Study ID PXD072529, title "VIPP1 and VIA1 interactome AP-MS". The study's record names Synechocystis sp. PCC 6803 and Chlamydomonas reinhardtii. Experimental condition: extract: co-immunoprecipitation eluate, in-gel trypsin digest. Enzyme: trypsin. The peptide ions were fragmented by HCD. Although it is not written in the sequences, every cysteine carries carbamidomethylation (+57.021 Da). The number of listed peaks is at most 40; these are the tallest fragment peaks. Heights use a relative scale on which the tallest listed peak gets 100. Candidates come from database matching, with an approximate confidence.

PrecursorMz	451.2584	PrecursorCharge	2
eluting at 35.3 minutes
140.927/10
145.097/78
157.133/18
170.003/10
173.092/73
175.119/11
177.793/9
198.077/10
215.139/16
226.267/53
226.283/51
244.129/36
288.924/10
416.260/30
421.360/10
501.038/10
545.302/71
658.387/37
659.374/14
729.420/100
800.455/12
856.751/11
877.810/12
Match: TAAIEAAVR
Assignment confidence: 99%
Calculated mass: 900.5029 Da | Error: -0.7 ppm | Bonds covered: 6 of 8 | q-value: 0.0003 | Neutral mass: 900.502 Da | Order not shown by the fragments: A6-V8
Assignments: a2 at 145.097, b2 at 173.092, y1 at 175.119, b3 at 244.129, y4 at 416.260, y5 at 545.302, y6 at 658.387, y7 at 729.420, y8 at 800.455